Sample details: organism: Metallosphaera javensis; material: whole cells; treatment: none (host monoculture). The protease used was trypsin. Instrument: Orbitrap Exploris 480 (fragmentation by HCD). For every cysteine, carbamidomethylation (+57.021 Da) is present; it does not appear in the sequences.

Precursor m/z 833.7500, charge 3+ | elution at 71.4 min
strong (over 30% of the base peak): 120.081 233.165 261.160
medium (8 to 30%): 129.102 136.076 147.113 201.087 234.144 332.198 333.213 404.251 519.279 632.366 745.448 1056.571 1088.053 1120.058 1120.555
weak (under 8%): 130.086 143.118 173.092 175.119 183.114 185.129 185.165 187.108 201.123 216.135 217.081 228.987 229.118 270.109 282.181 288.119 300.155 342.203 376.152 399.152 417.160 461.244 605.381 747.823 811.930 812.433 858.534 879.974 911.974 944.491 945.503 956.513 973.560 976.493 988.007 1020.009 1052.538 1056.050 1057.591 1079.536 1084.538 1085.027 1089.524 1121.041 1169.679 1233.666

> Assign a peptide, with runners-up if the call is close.
#1 FIAESEAEM(ox)NKIM(ox)DIIIDAVSK: very strong, 99%

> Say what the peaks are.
{"imm(F)": 120.081, "y1-H2O": 129.102, "y1-NH3": 130.086, "y1": 147.113, "internal AE-CO": 173.092, "internal IA": 185.129, "internal VS": 187.108, "internal AE": 201.087, "internal DI-CO": 201.123, "y2-H2O": 216.135, "internal ES": 217.081, "internal DI": 229.118, "a2": 233.165, "y2": 234.144, "b2": 261.160, "internal AES-H2O": 270.109, "internal AES": 288.119, "internal IDA": 300.155, "b3": 332.198, "y3": 333.213, "internal DII": 342.203, "internal IM(ox)D": 376.152, "y4": 404.251, "internal AESE": 417.160, "b4": 461.244, "y5": 519.279, "y6": 632.366, "y7": 745.448, "y14++": 811.930, "y14++ isotope": 812.433, "y8": 858.534, "y16-CH4SO++": 879.974, "y16++": 911.974, "y17-CH4SO++": 944.491, "y9": 973.560, "y17++": 976.493, "y18-CH4SO++": 988.007, "y18++": 1020.009, "y19-CH4SO++": 1052.538, "y19++": 1084.538, "y20-CH4SO++": 1088.053, "y20++": 1120.058, "y20++ isotope": 1120.555, "y11-CH4SO": 1169.679, "y11": 1233.666}